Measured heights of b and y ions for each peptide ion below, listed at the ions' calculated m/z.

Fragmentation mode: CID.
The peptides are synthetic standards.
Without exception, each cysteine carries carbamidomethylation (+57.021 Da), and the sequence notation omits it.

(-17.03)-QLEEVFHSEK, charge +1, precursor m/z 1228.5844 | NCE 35
<peaks>
354.166 = 5% b3
363.187 = 3% y3
483.209 = 45% b4
500.246 = 24% y4
582.277 = 50% b5
647.315 = 43% y5
729.345 = 20% b6
746.383 = 20% y6
866.404 = 85% b7
875.426 = 15% y7
953.436 = 60% b8
1004.468 = 12% y8
1082.479 = 100% b9
1117.552 = 4% y9
</peaks>

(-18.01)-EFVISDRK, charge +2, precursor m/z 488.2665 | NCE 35
<peaks>
147.113 = 2% y1
259.108 = 2% b2
303.214 = 51% y2
309.682 = 13% y5^2+
358.176 = 50% b3
359.216 = 23% y6^2+
415.214 = 2% b7^2+
418.241 = 15% y3
432.751 = 2% y7^2+
471.260 = 38% b4
505.273 = 100% y4
558.292 = 5% b5
618.357 = 43% y5
673.319 = 1% b6
717.425 = 3% y6
829.420 = 8% b7
</peaks>

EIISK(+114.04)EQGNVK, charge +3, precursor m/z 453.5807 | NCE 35
<peaks>
147.113 = 4% y1
243.134 = 3% b2
246.181 = 4% y2
273.156 = 9% y5^2+
337.677 = 69% y6^2+
360.224 = 3% y3
407.719 = 15% b6^2+
417.246 = 72% y4
443.250 = 2% b4
458.746 = 24% y7^2+
500.259 = 3% b8^2+
502.262 = 100% y8^2+
545.304 = 40% y5
558.804 = 45% y9^2+
615.346 = 1% y10^2+
674.347 = 12% y6
</peaks>

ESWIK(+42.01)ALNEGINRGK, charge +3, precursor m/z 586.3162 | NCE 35
<peaks>
322.696 = 1% y6^2+
387.217 = 2% y7^2+
444.238 = 13% y8^2+
500.780 = 21% y9^2+
516.245 = 1% b4
536.299 = 88% y10^2+
557.282 = 1% b9^2+
621.352 = 100% y11^2+
677.894 = 22% y12^2+
757.388 = 1% b6
770.933 = 11% y13^2+
</peaks>

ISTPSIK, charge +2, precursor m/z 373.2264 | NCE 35
<peaks>
147.113 = 21% y1
201.123 = 45% b2
260.197 = 14% y2
302.171 = 15% b3
316.684 = 22% y6^2+
347.229 = 8% y3
399.224 = 5% b4
444.282 = 100% y4
486.256 = 5% b5
545.329 = 29% y5
599.340 = 2% b6
632.361 = 19% y6
</peaks>

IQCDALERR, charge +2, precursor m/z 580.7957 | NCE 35
<peaks>
175.119 = 21% y1
242.150 = 31% b2
322.696 = 72% y5^2+
331.220 = 48% y2
380.209 = 7% y6^2+
402.181 = 10% b3
460.263 = 24% y3
493.740 = 7% b8^2+
517.208 = 79% b4
524.254 = 21% y8^2+
573.347 = 10% y4
644.384 = 100% y5
701.329 = 7% b6
759.411 = 10% y6
830.371 = 21% b7
919.441 = 10% y7
986.472 = 31% b8
</peaks>